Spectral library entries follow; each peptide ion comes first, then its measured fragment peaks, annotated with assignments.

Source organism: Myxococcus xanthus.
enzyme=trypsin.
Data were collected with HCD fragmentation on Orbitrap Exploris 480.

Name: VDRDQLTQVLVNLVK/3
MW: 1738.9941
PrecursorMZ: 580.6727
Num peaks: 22
276.375 193
327.203 353 internal LVN
350.193 400
405.707 250 b7-H2O++
414.711 269
440.292 258 internal QVLV
473.306 249 y4+
563.308 228
572.380 488 y5+
614.293 578 b5+
685.459 985 y6+
692.887 579
708.403 252
727.380 329 b6+
784.534 999 y7+
793.453 306
828.427 340 b7+
895.553 314
912.594 293 y8+
956.482 575 b8+
1150.636 376 b10-H2O+
1151.645 450 b10-H2O+ iso1
Confidence: secure